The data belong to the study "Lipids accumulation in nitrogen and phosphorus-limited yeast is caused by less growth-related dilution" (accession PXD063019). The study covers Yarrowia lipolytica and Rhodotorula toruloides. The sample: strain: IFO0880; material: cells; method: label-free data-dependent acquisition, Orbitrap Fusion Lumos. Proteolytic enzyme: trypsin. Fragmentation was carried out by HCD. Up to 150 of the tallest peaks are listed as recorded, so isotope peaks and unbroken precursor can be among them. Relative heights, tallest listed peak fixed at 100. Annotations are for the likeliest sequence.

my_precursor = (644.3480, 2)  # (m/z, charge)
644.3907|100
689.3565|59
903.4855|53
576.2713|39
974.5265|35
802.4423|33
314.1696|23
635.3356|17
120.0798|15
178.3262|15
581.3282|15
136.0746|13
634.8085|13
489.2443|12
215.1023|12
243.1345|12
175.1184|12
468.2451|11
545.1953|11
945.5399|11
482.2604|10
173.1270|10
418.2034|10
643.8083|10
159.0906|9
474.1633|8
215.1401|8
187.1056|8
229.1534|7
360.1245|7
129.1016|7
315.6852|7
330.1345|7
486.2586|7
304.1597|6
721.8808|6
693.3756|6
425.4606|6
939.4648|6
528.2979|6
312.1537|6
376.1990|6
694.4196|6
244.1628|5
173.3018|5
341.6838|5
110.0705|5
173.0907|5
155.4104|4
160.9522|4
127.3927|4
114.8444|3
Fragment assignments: y1 175.1184 | y4 418.2034 | y5 489.2443 | y6 576.2713 | y7 689.3565 | y8 802.4423 | y9 903.4855 | y10 974.5265 | b2 215.1023 | b3 314.1696 | b5 486.2586 | y11-H2O²⁺ 528.2979 | b5-H2O 468.2451 | b6-H2O 581.3282 | b7-H2O 694.4196 | a2 187.1056 | precursor-H2O²⁺ 635.3356 | internal AT 173.0907 | internal TI 215.1401
First choice: VDVATILSAGADR
Chance of being right: 99%
Mods: none
Precursor mass error: -1.2 ppm
Cleavages seen: 9 of 12
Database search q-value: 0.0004
Observed mass: 1286.681 Da
Order taken from the database: V1-D2, G10-D12